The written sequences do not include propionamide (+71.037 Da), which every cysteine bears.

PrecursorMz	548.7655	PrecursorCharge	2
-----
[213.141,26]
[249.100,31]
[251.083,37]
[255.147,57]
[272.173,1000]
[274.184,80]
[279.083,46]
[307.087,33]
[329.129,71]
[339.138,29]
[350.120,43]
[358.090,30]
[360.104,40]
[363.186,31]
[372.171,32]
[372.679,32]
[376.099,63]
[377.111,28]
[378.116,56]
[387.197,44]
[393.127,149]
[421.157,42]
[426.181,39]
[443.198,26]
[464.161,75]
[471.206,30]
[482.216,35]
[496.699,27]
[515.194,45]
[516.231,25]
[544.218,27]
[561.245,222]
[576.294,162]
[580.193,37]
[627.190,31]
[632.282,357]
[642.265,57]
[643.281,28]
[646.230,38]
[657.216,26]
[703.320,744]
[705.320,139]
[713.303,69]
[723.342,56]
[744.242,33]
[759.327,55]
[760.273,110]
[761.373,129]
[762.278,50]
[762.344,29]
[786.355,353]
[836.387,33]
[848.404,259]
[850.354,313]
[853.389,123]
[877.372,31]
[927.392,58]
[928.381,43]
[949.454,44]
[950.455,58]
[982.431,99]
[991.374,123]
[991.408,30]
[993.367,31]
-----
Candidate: FTSGQCQVR (90%)
Modifications: only the fixed ones
Formula: C45H73N15O15S
Monoisotopic mass: 1095.5131 Da
Cleavages seen: 5 of 8
Protein match: 1-acyl-sn-glycerol-3-phosphate acyltransferase alpha (AGPAT1, Q99943)
Residues: 224-232
Measured neutral mass: 1095.516 Da
Residues the ladder does not order: G4-Q5, C6-Q7, V8-R9
Annotated peaks: 274.184 [y2+] | 372.679 [y6-NH3++] | 576.294 [y4+] | 761.373 [y6+] | 848.404 [y7+] | 949.454 [y8+]
Probably mixed in: NMM[Oxidation]AACDPR/2 at m/z 548.22, with 272.173 [y2+] | 387.197 [y3+] | 393.127 [b3+] | 464.161 [b4+] | 561.245 [y4+] | 632.282 [y5+] | 703.320 [y6+] | 850.354 [y7+]

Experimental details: Organism(s): Homo sapiens. Recorded for this sample: material: cerebral cortex; clinical group: chronic traumatic encephalopathy; extract: sarkosyl-insoluble fraction. The proteins had been digested by trypsin. For these measurements the instrument was timsTOF Pro.